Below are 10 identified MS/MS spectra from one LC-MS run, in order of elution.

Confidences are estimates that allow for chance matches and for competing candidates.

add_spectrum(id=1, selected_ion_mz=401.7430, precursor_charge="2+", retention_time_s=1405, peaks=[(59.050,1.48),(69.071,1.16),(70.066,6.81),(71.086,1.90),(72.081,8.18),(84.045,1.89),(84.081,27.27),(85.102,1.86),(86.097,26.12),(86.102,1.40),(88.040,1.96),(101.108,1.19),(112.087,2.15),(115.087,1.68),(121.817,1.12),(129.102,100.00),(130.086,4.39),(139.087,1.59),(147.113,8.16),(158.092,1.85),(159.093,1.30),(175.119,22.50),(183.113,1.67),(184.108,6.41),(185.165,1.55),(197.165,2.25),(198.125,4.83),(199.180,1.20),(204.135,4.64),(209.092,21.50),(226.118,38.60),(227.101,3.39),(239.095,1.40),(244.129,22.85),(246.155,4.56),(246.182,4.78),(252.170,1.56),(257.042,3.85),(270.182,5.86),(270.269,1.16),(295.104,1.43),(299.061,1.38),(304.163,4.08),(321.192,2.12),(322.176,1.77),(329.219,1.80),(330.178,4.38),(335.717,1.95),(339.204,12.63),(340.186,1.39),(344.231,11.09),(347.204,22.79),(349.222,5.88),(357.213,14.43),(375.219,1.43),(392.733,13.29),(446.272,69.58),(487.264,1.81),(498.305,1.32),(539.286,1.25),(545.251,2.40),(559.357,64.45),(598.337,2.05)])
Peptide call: DKLVTAR
Confidence in the match: 99%
Elemental formula: C34H63N11O11 | Order not fixed by the main ion series: none
Fragment matches: 175.119 y1 +R | 246.155 y2 +A | 347.204 y3 +T | 446.272 y4 +V | 559.357 y5 +L | 344.231 y6^2+ +K | 244.129 b2 +DK | 357.213 b3 +L | 158.092 y1-NH3 | 330.178 y3-NH3 | 335.717 y6-NH3^2+ | 226.118 b2-H2O | 227.101 b2-NH3 | 339.204 b3-H2O | 340.186 b3-NH3 | 88.040 a1 | 329.219 a3 | 392.733 precursor-H2O^2+ | 72.081 imm. V | 84.081 imm. K-NH3 | 86.097 imm. L/I | 101.108 imm. K | 112.087 imm. R-NH3

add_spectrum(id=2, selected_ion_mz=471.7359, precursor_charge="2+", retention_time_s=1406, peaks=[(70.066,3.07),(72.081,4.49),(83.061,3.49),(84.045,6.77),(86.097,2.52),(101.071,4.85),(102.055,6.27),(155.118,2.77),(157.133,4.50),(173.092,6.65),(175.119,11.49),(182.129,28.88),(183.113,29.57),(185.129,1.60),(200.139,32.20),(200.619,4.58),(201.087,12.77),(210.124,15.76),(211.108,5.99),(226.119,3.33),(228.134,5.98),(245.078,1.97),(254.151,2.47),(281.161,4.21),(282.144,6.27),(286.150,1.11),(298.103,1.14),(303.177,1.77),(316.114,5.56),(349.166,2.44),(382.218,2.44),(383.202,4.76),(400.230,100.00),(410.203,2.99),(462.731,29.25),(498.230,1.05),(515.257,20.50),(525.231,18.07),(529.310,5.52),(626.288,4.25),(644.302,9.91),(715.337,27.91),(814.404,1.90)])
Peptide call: QVAEDPQR
Confidence in the match: 99%
Elemental formula: C38H63N13O15 | Order not fixed by the main ion series: none
Fragment matches: 175.119 y1 +R | 303.177 y2 +Q | 400.230 y3 +P | 515.257 y4 +D | 644.302 y5 +E | 715.337 y6 +A | 814.404 y7 +V | 228.134 b2 +QV | 286.150 y2-NH3 | 382.218 y3-H2O | 383.202 y3-NH3 | 498.230 y4-NH3 | 626.288 y5-H2O | 349.166 y6-H2O^2+ | 210.124 b2-H2O | 211.108 b2-NH3 | 281.161 b3-H2O | 282.144 b3-NH3 | 410.203 b4-H2O | 525.231 b5-H2O | 101.071 a1 | 200.139 a2 | 462.731 precursor-H2O^2+ | 173.092 internal AE-CO | 201.087 internal AE | 226.119 internal PQ | 245.078 internal ED | 298.103 internal AED-H2O | 316.114 internal AED | 70.066 imm. P | 72.081 imm. V | 84.045 imm. E-H2O | 102.055 imm. E

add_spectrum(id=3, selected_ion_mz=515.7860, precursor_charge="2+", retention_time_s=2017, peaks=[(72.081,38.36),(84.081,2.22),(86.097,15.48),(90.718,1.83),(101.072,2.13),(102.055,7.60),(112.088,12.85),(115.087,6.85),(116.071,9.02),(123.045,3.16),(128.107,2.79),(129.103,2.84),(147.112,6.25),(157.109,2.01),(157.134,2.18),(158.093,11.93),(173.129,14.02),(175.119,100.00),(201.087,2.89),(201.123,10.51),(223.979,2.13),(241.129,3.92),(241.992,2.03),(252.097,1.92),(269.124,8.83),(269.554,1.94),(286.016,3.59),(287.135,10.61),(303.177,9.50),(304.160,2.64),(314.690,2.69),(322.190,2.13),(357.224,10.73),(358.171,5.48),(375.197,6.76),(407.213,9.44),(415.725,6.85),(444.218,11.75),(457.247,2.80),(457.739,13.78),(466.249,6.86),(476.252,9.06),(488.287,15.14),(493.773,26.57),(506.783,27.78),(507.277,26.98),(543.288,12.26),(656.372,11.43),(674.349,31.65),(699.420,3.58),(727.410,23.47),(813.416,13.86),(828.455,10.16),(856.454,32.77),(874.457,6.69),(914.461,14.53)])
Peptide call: VTRGELAER
Confidence in the match: 99%
Elemental formula: C42H75N15O15 | Order not fixed by the main ion series: G4-E5
Fragment matches: 175.119 y1 +R | 304.160 y2 +E | 375.197 y3 +A | 488.287 y4 +L | 674.349 y6 +GE | 415.725 y7^2+ +R | 466.249 y8^2+ +T | 201.123 b2 +VT | 357.224 b3 +R | 543.288 b5 +GE | 656.372 b6 +L | 727.410 b7 +A | 856.454 b8 +E | 157.109 y1-H2O | 158.093 y1-NH3 | 287.135 y2-NH3 | 358.171 y3-NH3 | 813.416 y7-NH3 | 407.213 y7-NH3^2+ | 914.461 y8-NH3 | 457.247 y8-H2O^2+ | 457.739 y8-NH3^2+ | 173.129 a2 | 699.420 a7 | 828.455 a8 | 506.783 precursor-H2O^2+ | 507.277 precursor-NH3^2+ | 201.087 internal AE | 444.218 internal TRGE | 72.081 imm. V | 86.097 imm. L/I | 102.055 imm. E | 112.088 imm. R-NH3

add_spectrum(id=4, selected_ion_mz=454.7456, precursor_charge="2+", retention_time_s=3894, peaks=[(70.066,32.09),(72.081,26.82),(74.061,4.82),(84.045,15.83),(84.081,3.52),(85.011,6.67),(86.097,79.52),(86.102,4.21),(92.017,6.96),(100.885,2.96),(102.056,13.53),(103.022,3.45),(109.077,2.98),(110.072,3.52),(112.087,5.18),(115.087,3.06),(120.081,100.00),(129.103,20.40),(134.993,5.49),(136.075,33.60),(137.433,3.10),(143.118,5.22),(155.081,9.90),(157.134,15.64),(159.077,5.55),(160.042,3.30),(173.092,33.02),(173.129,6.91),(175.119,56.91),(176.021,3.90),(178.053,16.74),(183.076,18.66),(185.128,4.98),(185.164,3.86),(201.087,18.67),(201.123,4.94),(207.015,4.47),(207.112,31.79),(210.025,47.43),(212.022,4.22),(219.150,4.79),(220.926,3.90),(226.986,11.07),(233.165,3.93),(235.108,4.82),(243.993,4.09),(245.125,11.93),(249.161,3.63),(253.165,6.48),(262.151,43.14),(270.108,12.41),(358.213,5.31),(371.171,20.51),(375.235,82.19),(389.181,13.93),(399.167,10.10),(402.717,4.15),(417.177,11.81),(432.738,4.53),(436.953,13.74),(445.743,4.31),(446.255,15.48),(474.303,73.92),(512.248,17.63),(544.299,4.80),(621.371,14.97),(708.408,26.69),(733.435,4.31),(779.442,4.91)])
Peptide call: EASFVISR
Confidence in the match: 99%
Elemental formula: C40H65N11O13 | Order not fixed by the main ion series: none
Fragment matches: 175.119 y1 +R | 262.151 y2 +S | 375.235 y3 +I | 474.303 y4 +V | 621.371 y5 +F | 708.408 y6 +S | 779.442 y7 +A | 201.087 b2 +EA | 245.125 y2-NH3 | 183.076 b2-H2O | 270.108 b3-H2O | 417.177 b4-H2O | 102.056 a1 | 173.092 a2 | 445.743 precursor-H2O^2+ | 159.077 internal AS | 173.129 internal IS-CO | 201.123 internal IS | 207.112 internal SF-CO | 235.108 internal SF | 72.081 imm. V | 84.045 imm. E-H2O | 86.097 imm. L/I | 112.087 imm. R-NH3 | 120.081 imm. F

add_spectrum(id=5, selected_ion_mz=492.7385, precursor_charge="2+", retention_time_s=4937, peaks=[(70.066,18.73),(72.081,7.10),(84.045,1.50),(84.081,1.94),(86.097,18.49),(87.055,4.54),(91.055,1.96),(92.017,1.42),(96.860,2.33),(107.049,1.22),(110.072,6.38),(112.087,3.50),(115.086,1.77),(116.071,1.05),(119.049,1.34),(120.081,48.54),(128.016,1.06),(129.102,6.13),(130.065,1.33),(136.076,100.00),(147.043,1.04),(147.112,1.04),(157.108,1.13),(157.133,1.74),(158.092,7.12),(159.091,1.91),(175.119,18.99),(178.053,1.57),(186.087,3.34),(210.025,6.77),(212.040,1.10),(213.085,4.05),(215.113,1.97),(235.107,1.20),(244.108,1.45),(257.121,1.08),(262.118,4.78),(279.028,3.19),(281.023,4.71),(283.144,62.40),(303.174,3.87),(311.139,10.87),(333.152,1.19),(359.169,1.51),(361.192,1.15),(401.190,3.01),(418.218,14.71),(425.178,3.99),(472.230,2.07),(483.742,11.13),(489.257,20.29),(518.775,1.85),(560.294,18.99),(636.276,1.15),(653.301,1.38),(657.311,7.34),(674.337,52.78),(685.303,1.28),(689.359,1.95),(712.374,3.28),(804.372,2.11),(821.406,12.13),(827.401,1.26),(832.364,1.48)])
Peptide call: YFNAAGWR
Confidence in the match: 99%
Elemental formula: C47H61N13O11 | Order not fixed by the main ion series: G6-W7
Fragment matches: 175.119 y1 +R | 418.218 y3 +GW | 489.257 y4 +A | 560.294 y5 +A | 674.337 y6 +N | 821.406 y7 +F | 311.139 b2 +YF | 425.178 b3 +N | 157.108 y1-H2O | 158.092 y1-NH3 | 401.190 y3-NH3 | 472.230 y4-NH3 | 657.311 y6-NH3 | 804.372 y7-NH3 | 283.144 a2 | 186.087 internal NA | 244.108 internal GW | 262.118 internal FN | 87.055 imm. N | 112.087 imm. R-NH3 | 120.081 imm. F | 136.076 imm. Y | 159.091 imm. W

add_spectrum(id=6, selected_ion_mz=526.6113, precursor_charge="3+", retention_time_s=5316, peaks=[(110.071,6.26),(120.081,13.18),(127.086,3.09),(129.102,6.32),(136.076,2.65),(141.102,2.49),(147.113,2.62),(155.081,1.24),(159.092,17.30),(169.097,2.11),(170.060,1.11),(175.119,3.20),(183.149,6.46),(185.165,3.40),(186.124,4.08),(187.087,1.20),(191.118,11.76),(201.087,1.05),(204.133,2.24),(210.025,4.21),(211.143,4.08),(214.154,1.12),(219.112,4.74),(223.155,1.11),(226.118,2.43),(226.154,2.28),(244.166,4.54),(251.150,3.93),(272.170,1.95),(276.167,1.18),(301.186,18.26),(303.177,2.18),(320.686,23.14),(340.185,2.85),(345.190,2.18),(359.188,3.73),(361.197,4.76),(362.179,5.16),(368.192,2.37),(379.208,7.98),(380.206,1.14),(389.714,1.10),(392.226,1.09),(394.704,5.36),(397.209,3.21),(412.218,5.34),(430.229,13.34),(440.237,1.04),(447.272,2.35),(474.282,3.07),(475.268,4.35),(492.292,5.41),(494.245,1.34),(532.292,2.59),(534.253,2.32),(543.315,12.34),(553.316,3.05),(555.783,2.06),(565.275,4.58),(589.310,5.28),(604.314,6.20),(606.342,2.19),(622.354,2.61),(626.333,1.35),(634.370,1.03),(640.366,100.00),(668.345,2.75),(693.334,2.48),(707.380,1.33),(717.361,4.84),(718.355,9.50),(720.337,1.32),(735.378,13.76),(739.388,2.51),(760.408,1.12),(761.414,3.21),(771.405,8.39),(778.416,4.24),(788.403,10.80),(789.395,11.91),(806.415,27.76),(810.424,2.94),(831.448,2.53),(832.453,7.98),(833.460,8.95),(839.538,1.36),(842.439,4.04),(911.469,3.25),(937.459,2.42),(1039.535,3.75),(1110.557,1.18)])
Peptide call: QIHIGGEAMPLEGPK via the M+1 peak
Confidence in the match: 90%
Elemental formula: C69H113N19O21S | Order not fixed by the main ion series: Q1-I2, G5-E7
Fragment matches: 147.113 y1 +K | 244.166 y2 +P | 301.186 y3 +G | 430.229 y4 +E | 543.315 y5 +L | 640.366 y6 +P | 320.686 y6^2+ | 771.405 y7 +M | 842.439 y8 +A | 668.345 y13^2+ | 379.208 b3 +QIH | 492.292 b4 +I | 735.378 b7 +GGE | 368.192 b7^2+ | 806.415 b8 +A | 937.459 b9 +M | 129.102 y1-H2O | 226.154 y2-H2O | 412.218 y4-H2O | 622.354 y6-H2O | 361.197 b3-H2O | 362.179 b3-NH3 | 474.282 b4-H2O | 475.268 b4-NH3 | 532.292 b5-NH3 | 589.310 b6-NH3 | 717.361 b7-H2O | 718.355 b7-NH3 | 359.188 b7-H2O^2+ | 788.403 b8-H2O | 789.395 b8-NH3 | 394.704 b8-H2O^2+ | 214.154 a2 | 707.380 a7 | 778.416 a8 | 127.086 internal GP-CO | 155.081 internal GP | 183.149 internal PL-CO | 201.087 internal EA | 211.143 internal PL | 223.155 internal IH-CO | 251.150 internal IH | 340.185 internal PLE | 397.209 internal PLEG | 110.071 imm. H

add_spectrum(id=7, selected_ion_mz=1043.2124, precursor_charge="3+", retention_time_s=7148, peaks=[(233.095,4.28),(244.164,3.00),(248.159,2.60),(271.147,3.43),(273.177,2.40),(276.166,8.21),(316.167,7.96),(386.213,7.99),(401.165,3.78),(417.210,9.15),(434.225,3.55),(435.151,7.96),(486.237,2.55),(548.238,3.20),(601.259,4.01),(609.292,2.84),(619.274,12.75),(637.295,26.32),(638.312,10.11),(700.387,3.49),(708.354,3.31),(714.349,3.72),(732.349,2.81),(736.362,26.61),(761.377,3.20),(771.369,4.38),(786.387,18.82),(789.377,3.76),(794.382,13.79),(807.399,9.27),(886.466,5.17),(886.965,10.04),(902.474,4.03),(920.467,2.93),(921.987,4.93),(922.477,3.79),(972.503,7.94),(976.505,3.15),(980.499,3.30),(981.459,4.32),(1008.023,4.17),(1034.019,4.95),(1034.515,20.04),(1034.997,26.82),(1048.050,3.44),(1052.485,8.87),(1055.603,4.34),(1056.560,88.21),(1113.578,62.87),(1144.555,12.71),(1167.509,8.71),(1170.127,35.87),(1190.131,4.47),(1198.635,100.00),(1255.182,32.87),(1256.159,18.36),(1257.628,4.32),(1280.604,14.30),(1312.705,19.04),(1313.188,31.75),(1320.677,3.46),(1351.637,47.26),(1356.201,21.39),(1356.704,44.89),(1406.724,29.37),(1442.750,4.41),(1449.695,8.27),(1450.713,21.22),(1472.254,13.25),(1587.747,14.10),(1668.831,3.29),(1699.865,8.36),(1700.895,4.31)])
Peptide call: AIMTSDLGLNPATAGTTIRVPMPALTEETR
Confidence in the match: 99%
Elemental formula: C133H227N37O45S2 | Order not fixed by the main ion series: A1-I2, G15-V20, P21-E28, T29-R30
Fragment matches: 276.166 y2 +TR | 1144.555 y10 | 886.466 y16^2+ | 921.987 y17^2+ +A | 972.503 y18^2+ +T | 1008.023 y19^2+ +A | 1056.560 y20^2+ +P | 1170.127 y22^2+ +LN | 1198.635 y23^2+ +G | 1255.182 y24^2+ +L | 1312.705 y25^2+ +D | 1356.201 y26^2+ +S | 1406.724 y27^2+ +T | 1472.254 y28^2+ +M | 316.167 b3 +AIM | 417.210 b4 +T | 619.274 b6 +SD | 732.349 b7 +L | 789.377 b8 +G | 902.474 b9 +L | 1113.578 b11 +NP | 1356.704 b14 +ATA | 1048.050 y20-NH3^2+ | 1190.131 y23-NH3^2+ | 486.237 b5-H2O | 601.259 b6-H2O | 714.349 b7-H2O | 771.369 b8-H2O | 233.095 internal MT | 435.151 internal MTSD | 886.965 y16^2+ M+1
Probable second peptide in the scan: VGDEVHVALDAVEDGFGETK, 2+, precursor 1044.00. Ions: 248.159 y2 | 401.165 b4 | 434.225 y4 | 637.295 b6 | 638.312 y6 | 736.362 b7 | 807.399 b8 | 1052.485 y10 | 1167.509 y11 | 1280.604 y12 | 1351.637 y13

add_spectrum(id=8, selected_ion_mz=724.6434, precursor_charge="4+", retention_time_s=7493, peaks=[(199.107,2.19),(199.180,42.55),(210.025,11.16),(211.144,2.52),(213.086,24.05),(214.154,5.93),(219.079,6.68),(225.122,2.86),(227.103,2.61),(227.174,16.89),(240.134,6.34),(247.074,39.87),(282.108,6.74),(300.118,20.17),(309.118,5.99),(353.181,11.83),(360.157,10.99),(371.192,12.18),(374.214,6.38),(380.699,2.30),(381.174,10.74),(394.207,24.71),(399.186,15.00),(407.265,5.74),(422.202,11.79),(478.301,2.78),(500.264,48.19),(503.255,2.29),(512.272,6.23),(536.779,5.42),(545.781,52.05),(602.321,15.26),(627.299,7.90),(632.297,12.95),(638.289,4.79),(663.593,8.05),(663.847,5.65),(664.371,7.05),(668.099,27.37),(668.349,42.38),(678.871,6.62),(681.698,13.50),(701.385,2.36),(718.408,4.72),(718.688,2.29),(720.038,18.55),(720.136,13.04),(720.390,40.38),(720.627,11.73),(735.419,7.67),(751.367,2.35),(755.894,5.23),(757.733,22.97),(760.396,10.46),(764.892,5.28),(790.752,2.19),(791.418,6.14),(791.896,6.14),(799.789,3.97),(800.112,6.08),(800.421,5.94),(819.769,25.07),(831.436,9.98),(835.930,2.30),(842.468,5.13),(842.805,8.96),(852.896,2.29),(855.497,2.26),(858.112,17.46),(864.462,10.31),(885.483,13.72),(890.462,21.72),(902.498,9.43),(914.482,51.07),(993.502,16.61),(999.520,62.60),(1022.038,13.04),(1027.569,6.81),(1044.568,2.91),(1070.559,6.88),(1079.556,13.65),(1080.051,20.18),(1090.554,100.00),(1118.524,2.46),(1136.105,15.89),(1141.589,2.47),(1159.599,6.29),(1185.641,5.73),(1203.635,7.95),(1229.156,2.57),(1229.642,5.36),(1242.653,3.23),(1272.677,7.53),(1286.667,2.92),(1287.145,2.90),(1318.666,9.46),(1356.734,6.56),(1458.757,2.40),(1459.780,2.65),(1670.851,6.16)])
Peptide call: LLPDSVIDGMFRPIVTAAPAAKEEQRA
Confidence in the match: 99%
Elemental formula: C128H211N35O39S | Order not fixed by the main ion series: G9-V15, P19-A20, Q25-A27
Fragment matches: 374.214 y3 +QRA | 503.255 y4 +E | 632.297 y5 +E | 760.396 y6 +K | 380.699 y6^2+ | 831.436 y7 +A | 999.520 y9 +PA | 500.264 y9^2+ | 1070.559 y10 +A | 1141.589 y11 +A | 1242.653 y12 +T | 1022.038 y19^2+ | 681.698 y19^3+ | 1079.556 y20^2+ +D | 720.038 y20^3+ | 1136.105 y21^2+ +I | 757.733 y21^3+ | 1185.641 y22^2+ +V | 790.752 y22^3+ | 1229.156 y23^2+ +S | 819.769 y23^3+ | 1286.667 y24^2+ +D | 858.112 y24^3+ | 890.462 y25^3+ +P | 668.099 y25^4+ | 227.174 b2 +LL | 663.847 b12-H2O^2+ | 199.180 a2 | 720.136 precursor-H2O^4+ | 720.390 precursor-NH3^4+ | 240.134 internal AAP | 282.108 internal PDS-H2O | 300.118 internal PDS | 399.186 internal PDSV | 512.272 internal PDSVI | 627.299 internal PDSVID | 668.349 y25^4+ M+1 | 1080.051 y20^2+ M+1

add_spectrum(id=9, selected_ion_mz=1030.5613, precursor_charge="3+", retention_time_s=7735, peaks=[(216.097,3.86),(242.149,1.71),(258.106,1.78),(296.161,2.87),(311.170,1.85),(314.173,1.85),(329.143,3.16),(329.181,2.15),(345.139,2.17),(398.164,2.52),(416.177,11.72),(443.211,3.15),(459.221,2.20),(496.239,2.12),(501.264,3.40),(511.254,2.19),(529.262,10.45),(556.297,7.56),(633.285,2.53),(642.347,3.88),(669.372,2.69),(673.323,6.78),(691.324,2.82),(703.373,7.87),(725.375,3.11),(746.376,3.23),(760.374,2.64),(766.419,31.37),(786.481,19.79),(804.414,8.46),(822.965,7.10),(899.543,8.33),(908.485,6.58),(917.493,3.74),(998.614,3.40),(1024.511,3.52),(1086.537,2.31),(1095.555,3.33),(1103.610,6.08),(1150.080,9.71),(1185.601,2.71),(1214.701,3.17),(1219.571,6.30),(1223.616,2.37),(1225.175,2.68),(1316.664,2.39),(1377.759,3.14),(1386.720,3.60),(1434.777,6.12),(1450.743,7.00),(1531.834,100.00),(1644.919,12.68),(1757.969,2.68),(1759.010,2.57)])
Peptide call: ISQEALTFDDVLLIPGYSEVLPKDVSLK
Confidence in the match: 90%
Elemental formula: C142H229N31O45 | Order not fixed by the main ion series: I1-Q3, E4-A5, T7-V11, S18-E19, P22-K28
Fragment matches: 786.481 y7 | 899.543 y8 +L | 998.614 y9 +V | 1214.701 y11 +SE | 1377.759 y12 +Y | 1434.777 y13 +G | 1531.834 y14 +P | 766.419 y14^2+ | 1644.919 y15 +I | 822.965 y15^2+ | 329.181 b3 +ISQ | 529.262 b5 +EA | 642.347 b6 +L | 1219.571 b11 | 311.170 b3-H2O | 511.254 b5-H2O | 725.375 b7-H2O | 501.264 a5 | 216.097 internal SQ | 258.106 internal QE | 296.161 internal EAL-H2O | 314.173 internal EAL | 329.143 internal QEA | 345.139 internal SQE | 416.177 internal SQEA | 443.211 internal DDVL | 633.285 internal PGYSEV

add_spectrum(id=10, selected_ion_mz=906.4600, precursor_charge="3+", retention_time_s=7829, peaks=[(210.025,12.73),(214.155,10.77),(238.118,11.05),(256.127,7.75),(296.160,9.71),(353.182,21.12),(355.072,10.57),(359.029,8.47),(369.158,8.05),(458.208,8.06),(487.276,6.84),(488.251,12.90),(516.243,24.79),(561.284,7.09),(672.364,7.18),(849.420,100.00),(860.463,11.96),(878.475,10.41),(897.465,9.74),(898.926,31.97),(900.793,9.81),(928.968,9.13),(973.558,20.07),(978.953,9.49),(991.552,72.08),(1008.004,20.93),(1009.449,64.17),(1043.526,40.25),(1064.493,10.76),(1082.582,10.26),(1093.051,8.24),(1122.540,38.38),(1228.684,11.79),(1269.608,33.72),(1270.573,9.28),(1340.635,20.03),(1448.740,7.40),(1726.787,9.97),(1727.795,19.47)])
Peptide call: HAIGGVLETLPASMAFLC(+57.02)PNVNSYR
Confidence in the match: 90%
Elemental formula: C120H189N33O35S2 | Order not fixed by the main ion series: H1-T9, P11-M14, P19-R25
Fragment matches: 849.420 y7 | 1009.449 y8 +C(+57.02) | 1122.540 y9 +L | 1269.608 y10 +F | 1340.635 y11 +A | 1726.787 y15 | 878.475 b9 | 991.552 b10 +L | 1448.740 b15 | 860.463 b9-H2O | 973.558 b10-H2O | 487.276 b10-H2O^2+ | 1228.684 b13-H2O | 900.793 precursor-NH3^3+ | 238.118 internal PAS-H2O | 256.127 internal PAS | 458.208 internal PASMA | 1727.795 y15 M+1

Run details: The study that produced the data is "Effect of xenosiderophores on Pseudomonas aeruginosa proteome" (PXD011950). The material is from Pseudomonas aeruginosa PAO1. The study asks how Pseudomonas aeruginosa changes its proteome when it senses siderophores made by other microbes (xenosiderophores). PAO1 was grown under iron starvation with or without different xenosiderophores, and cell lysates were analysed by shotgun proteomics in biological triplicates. Recorded for this sample: strain: PAO1; material: cell lysate; medium: iron-starvation medium. The proteins were cleaved with trypsin. MS instrument: Q Exactive.